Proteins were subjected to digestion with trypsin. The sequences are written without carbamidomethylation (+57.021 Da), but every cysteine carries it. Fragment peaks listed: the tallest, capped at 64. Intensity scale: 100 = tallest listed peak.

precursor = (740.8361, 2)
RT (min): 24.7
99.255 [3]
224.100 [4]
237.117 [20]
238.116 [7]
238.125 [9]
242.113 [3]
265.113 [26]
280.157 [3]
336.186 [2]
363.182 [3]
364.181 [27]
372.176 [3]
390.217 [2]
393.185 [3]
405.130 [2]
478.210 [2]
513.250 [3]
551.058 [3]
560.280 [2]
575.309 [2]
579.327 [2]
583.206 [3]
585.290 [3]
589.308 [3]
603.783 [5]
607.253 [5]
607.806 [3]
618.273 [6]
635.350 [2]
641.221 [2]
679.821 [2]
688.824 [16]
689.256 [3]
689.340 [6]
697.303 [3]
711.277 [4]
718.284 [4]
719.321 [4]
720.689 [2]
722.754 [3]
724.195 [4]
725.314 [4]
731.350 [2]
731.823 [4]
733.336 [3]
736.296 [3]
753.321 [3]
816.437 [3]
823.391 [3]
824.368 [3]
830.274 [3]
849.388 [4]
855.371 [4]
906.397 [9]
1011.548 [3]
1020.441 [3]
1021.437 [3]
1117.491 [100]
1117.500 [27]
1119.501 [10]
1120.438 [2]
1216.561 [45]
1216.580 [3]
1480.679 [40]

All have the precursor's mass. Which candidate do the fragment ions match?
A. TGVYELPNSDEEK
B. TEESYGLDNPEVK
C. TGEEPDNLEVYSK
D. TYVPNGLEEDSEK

The peptide is TYVPNGLEEDSEK (D).

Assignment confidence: 0.99
Assignments:
1216.561  y11
1480.679  precursor
1117.500  y10
364.181  b3
265.113  b2
906.397  y8
607.253  y5
849.388  y7
718.284  y6-H2O
1021.437  y9 iso1
1020.441  y9
363.182  y3
736.296  y6
372.176  internal LEE
336.186  a3
478.210  y4